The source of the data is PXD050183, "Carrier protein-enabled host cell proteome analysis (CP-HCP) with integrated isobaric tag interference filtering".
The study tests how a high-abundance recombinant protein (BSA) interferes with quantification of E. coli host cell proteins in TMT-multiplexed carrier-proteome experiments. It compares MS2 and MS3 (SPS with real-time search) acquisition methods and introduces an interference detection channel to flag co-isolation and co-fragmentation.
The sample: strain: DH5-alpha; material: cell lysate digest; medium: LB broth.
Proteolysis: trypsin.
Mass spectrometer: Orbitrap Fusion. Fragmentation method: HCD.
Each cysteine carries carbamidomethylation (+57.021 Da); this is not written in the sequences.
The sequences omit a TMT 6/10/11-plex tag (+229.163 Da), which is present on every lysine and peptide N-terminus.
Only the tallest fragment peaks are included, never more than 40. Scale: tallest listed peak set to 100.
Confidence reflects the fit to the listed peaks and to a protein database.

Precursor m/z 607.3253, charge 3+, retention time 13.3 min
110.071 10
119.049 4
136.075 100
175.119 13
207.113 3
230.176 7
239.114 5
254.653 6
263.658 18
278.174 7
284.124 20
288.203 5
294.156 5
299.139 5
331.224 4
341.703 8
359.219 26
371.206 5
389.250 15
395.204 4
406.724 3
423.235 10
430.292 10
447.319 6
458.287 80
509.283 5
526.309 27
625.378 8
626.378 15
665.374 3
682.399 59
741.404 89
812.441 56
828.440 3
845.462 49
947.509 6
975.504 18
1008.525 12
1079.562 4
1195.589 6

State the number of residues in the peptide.
The peptide is 14 residues long.

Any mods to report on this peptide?
Nope.

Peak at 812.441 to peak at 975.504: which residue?
The distance between the peaks is 163.063, which fits the residue mass of tyrosine (Y), 163.063.

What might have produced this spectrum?
* EVPADAYYGVHTLR (confidence 0.99)

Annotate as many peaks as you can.
136.075 Y immonium; 741.404 b5; 682.399 y6; 812.441 b6; 845.462 y7; 526.309 y4; 284.124 int. PAD; 263.658 y4++; 975.504 b7; 389.250 y3; 175.119 y1; 1008.525 y8; 423.235 y7++; 110.071 H immonium; 625.378 y5; 341.703 y6++; 254.653 y4-H2O++; 947.509 a7; 1195.589 b9; 509.283 y4-NH3; 288.203 y2; 239.114 int. HT; 294.156 int. GVH; 1079.562 y9; 395.204 int. GVHT; 828.440 y7-NH3; 665.374 y6-NH3

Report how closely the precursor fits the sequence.
Error in ppm: +4.0 (calculated m/z 607.3229).

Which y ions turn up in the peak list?
y1, y2, y3, y4, y5, y6, y7, y8 and y9.